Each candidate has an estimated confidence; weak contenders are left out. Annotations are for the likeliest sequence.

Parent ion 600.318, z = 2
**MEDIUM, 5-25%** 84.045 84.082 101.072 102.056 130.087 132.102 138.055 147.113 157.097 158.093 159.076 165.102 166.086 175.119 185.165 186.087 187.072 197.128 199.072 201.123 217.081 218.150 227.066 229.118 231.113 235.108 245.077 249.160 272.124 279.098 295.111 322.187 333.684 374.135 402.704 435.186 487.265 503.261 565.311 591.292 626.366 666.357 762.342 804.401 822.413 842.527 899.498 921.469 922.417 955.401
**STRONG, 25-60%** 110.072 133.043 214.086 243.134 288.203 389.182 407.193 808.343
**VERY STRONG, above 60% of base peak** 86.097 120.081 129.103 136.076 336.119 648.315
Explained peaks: y1 at 132.10 | b3 at 322.19 | b6 at 565.31 | b7 at 666.36 | b7^2 at 333.68 | y2-18 at 243.13 | b9-18 at 822.41 | b10-18 at 921.47 | immonium E-18 at 84.05 | immonium L/I at 86.10 | immonium E at 102.06 | immonium H at 110.07
Proposed sequence: AHLTAATSSVEI - probable
Chemical formula: C51H86N14O19 | Theoretical neutral mass: 1198.6194 Da | Intensity explained: 19% | Backbone bonds with an ion: 4 of 11 | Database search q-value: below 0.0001 | Measured neutral mass: 1198.621 Da

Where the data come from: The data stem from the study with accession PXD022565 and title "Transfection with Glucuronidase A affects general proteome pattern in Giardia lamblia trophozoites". The biological source of the sample is Giardia duodenalis assemblage B. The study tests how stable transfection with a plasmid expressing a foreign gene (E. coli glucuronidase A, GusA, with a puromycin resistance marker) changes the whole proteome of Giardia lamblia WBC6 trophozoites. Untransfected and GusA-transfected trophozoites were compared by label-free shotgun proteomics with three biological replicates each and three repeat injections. Experimental condition: strain: WBC6; material: trophozoites; genotype: wild type (untransfected); medium: modified TYI-S-33. The protease here was trypsin. MS2 spectra: HCD, acquired on Q Exactive HF.